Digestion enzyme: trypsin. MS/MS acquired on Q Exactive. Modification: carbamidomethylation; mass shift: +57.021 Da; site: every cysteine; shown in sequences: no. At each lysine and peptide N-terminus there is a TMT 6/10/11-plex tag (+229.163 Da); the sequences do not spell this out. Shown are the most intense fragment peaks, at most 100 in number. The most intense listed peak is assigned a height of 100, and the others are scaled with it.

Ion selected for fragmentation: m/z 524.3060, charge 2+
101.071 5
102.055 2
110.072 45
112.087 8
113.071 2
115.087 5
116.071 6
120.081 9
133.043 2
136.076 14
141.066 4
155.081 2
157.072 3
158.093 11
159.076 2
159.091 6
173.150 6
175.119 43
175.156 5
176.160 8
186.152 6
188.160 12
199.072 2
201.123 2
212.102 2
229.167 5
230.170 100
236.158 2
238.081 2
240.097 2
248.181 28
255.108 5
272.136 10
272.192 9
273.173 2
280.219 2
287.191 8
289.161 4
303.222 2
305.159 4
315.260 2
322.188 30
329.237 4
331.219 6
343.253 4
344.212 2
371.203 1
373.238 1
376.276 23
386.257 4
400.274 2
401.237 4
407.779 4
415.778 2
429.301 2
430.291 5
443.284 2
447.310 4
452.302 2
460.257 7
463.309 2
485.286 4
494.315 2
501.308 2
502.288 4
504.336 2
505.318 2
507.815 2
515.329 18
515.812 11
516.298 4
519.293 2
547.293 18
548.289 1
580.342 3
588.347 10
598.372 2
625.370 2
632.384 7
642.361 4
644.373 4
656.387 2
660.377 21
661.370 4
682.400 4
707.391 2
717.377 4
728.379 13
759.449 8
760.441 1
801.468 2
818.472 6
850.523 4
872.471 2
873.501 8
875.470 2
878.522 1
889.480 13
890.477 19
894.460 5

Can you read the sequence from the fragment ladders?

The neutral mass calculated from the precursor m/z 524.3060 and charge 2+ is 1046.597 Da.

y fragments, read from the C-terminus, starting with one water and one proton (19.018):
y1 175.119: +156.101 = R
y2 289.161: +114.042 = N
y4 501.308: +212.147 = a mass that would fit L/I + V
y5 588.347: +87.039 = S
y6 717.377: +129.030 = E
From the last y ion to the intact peptide (MH+): 330.23 = T with the terminal +229.16

Beginning at a proton (1.007), read the b ions from the N-terminus:
b1 331.219: +330.212 = T with the terminal +229.16
b2 460.257: +129.038 = E
b3 547.293: +87.036 = S
b4 660.377: +113.084 = L/I
b5 759.449: +99.072 = V
b6 873.501: +114.052 = N
MH+ minus water minus the last b ion: 156.09 = R

Peptide match TESLVNR; calc. mass 1046.592 Da. Telling L from I takes more than these masses.

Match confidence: 0.98
Explained peaks: imm E at 102.055, imm R-NH3 at 112.087, y1-NH3 at 158.093, y1 at 175.119, cleaved tag at 230.170, y2-NH3 at 272.136, y2 at 289.161, a1 at 303.222, b1 at 331.219, y3-NH3 at 371.203, b2 at 460.257, y4 at 501.308, a3 at 519.293, b3 at 547.293, y5 at 588.347, a4 at 632.384, b4-H2O at 642.361, b4 at 660.377, y6 at 717.377, b5 at 759.449, b6 at 873.501